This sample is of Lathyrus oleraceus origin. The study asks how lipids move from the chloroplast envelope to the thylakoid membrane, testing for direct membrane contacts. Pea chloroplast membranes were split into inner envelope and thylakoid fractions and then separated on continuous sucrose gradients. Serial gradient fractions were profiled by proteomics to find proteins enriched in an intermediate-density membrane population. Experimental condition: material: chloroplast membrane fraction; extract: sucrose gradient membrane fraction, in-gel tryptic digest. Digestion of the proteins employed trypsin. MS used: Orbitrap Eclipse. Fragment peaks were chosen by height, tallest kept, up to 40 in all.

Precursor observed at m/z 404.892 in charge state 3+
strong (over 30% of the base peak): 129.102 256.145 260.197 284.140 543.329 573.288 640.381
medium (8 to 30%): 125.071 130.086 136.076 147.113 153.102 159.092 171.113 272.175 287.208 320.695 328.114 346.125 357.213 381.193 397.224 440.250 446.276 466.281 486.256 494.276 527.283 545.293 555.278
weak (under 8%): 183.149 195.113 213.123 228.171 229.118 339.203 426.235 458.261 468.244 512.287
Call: KVEESPPWIK
Certainty: very high
Competing matches: none in contention
Mods: none
Calculated monoisotopic mass: 1211.6550 Da
Explained intensity: 82%
Backbone bonds with an ion: 8 of 9
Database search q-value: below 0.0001
Protein: Tyrosine/serine/threonine protein phosphatase (KIW84_041507, A0A9D4XCS0)
Protein's organism: Pisum sativum
Precursor neutral mass: 1211.654 Da
Residues whose order the peaks leave open: K1-V2
Assignments:
129.10: y1-H2O
130.09: y1-NH3
147.11: y1
159.09: imm. W
195.11: int(PP)
228.17: b2
229.12: int(VE)
256.15: int(PW-CO)
260.20: y2
284.14: int(PW)
320.70: y5 2+
328.11: int(EES-H2O)
339.20: b3-H2O
346.13: int(EES)
357.21: b3
381.19: int(PPW)
397.22: int(PWI)
446.28: y3
458.26: a4
468.24: b4-H2O
486.26: b4
494.28: int(PPWI)
543.33: y4
545.29: a5
555.28: b5-H2O
573.29: b5
640.38: y5